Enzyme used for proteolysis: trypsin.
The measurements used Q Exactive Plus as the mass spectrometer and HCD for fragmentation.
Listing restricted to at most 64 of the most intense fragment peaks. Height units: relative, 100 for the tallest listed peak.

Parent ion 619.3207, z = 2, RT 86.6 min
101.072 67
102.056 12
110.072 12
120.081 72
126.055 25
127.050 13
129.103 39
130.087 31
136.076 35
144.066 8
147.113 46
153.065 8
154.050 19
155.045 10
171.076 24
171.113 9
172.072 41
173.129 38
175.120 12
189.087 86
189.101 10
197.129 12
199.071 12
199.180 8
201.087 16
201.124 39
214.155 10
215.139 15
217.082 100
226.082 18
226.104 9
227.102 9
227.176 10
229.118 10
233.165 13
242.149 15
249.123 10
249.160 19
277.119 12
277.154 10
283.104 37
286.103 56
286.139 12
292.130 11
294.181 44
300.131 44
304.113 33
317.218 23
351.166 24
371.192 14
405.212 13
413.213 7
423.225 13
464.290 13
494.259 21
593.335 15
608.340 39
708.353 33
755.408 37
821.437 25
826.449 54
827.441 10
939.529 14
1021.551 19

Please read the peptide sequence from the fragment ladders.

The neutral mass calculated from the precursor m/z 619.3207 and charge 2+ is 1236.627 Da.

y ions: C-terminus first, starting mass water plus a proton (19.018):
y1 147.113: +128.095 = K
y2 294.181: +147.068 = F
y3 423.225: +129.044 = E
y4 494.259: +71.034 = A
y5 593.335: +99.076 = V
y6 708.353: +115.018 = D
y7 821.437: +113.084 = L/I
y9 1021.551: +200.114 = a gap that could be L/I + S, or T + V
Gap from the last y ion to MH+: 216.08 = a gap that could be D + T, or E + S

b ions: N-terminus first, starting mass one proton (1.007):
b2 217.082: +216.075 = a gap that could be D + T, or E + S
b3 304.113: +87.031 = S

Across the two ladders, b 304.113 to the complement of y 821.437: 113.09 = L/I

What the steps support is [216.075]SLLDVAEFK; they leave the rest open. L stands for leucine or isoleucine, which have the same mass.

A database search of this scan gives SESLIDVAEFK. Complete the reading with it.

216.075 = SE (calculated 216.075)
Its calculated mass is 1236.624 Da, and the precursor gives 1236.627.

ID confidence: 99%
Matched peaks: imm E = 102.056, imm F = 120.081, y1-H2O = 129.103, y1-NH3 = 130.087, y1 = 147.113, a2 = 189.087, b2-H2O = 199.071, b2 = 217.082, y2-NH3 = 277.154, b3-H2O = 286.103, internal DVA = 286.139, y2 = 294.181, b3 = 304.113, y3-H2O = 405.212, y3 = 423.225, y4 = 494.259, y5 = 593.335, y6 = 708.353, y7 = 821.437, y9 = 1021.551